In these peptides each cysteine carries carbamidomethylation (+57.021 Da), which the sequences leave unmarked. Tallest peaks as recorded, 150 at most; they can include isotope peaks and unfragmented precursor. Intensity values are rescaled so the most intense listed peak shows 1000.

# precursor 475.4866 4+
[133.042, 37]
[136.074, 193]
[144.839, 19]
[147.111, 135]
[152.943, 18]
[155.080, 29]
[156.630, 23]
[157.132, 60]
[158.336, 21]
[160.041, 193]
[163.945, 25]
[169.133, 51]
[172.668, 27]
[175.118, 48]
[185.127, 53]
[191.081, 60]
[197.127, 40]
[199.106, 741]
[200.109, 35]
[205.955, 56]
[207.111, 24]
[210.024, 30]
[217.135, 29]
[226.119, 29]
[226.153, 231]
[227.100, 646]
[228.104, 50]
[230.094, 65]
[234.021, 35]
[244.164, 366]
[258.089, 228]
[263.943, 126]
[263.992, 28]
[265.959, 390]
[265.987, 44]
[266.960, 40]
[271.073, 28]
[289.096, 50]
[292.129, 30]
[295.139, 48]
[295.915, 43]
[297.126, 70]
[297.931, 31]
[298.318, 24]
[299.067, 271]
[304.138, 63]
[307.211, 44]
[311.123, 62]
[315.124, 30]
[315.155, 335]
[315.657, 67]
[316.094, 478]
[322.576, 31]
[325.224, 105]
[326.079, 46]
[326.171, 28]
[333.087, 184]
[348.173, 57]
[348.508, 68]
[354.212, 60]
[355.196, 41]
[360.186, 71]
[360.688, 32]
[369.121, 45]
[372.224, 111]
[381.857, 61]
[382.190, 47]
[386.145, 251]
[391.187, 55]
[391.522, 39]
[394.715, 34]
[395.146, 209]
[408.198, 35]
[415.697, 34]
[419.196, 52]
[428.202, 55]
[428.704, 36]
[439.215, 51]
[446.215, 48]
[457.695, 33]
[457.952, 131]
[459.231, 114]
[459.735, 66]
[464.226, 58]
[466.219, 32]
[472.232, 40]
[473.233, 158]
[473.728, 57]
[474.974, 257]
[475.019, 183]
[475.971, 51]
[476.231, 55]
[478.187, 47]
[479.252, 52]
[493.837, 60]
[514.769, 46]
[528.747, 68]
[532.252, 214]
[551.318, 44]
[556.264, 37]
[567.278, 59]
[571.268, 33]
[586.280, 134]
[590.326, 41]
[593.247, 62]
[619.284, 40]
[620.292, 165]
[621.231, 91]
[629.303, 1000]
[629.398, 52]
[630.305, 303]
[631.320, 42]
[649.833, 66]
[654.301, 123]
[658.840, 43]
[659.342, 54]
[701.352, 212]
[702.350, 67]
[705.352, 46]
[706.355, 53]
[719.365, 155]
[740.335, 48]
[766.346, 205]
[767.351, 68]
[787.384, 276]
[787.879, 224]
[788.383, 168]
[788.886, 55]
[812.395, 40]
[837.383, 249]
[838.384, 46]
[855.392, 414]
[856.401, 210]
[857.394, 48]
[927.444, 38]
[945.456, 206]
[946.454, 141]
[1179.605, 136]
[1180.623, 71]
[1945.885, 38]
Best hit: VPEPCHPKVPEPCQPK, 99%
Modifications: only the fixed ones | Error: -0.3 ppm | Matched intensity: 44% | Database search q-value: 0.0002 | Precursor neutral mass: 1897.917 Da | Order taken from the database: V1-P2, P4-C5, P7-K8, P10-E11
Marked peaks: 133.042 = imm(C(cam)), 147.111 = y1, 169.133 = a2, 197.127 = b2, 226.153 = y2-H2O, 244.164 = y2, 315.155 = y5^2, 315.657 = y5^2 13C, 325.224 = int(PKV), 326.171 = b3, 354.212 = y3-H2O, 355.196 = y3-NH3, 372.224 = y3, 386.145 = int(PCQ), 395.146 = int(PCH), 419.196 = y7-H2O^2, 428.202 = y7^2, 428.704 = y7^2 13C, 464.226 = b8-H2O^2, 473.233 = b8^2, 532.252 = y4, 551.318 = int(PKVPE), 620.292 = int(PCHPK), 629.303 = y5, 630.305 = y5 13C, 649.833 = y11-H2O^2, 658.840 = y11^2, 659.342 = y11^2 13C, 719.365 = int(PCHPKV), 740.335 = y6-H2O, 787.384 = y13^2, 787.879 = y13^2 13C, 788.383 = y13^2 13C2, 788.886 = y13^2 13C3, 837.383 = y7-H2O, 838.384 = y7-H2O 13C, 855.392 = y7, 856.401 = y7 13C, 927.444 = b8-H2O, 945.456 = b8, 946.454 = b8 13C, 1179.605 = y10

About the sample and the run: The biological source of the sample is Homo sapiens. Experimental condition: material: urine; time: within 72 hours of birth; extract: MStern Blotting tryptic digest. The protein sample was treated with trypsin for digestion. Spectra from Q Exactive, fragmentation method HCD.